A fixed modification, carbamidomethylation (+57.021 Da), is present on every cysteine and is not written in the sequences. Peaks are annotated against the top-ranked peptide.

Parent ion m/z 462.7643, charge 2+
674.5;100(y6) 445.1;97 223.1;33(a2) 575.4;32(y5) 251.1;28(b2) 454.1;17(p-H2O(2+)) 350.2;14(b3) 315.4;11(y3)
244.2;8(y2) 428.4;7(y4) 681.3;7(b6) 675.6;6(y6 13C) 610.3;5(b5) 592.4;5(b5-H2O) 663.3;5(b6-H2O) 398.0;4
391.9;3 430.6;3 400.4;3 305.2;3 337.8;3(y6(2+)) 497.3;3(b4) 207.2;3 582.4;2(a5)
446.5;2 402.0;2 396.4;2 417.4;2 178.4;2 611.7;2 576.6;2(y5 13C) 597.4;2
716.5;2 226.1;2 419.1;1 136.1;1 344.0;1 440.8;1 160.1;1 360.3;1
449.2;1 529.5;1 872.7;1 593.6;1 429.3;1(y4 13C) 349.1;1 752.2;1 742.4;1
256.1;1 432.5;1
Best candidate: SYVFIAPK (99%)
Modified residues: none; Mass error: +2.6 ppm; Order taken from the database: S1-Y2, P7-K8

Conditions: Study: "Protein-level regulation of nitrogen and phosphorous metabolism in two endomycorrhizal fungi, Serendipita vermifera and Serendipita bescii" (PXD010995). The biological material was derived from Serendipita vermifera MAFF 305830. Sample details: method: 2D LC-MS/MS, LTQ Orbitrap. For digestion, trypsin was used. Low-resolution MS/MS; allow 0.5 m/z on fragment masses.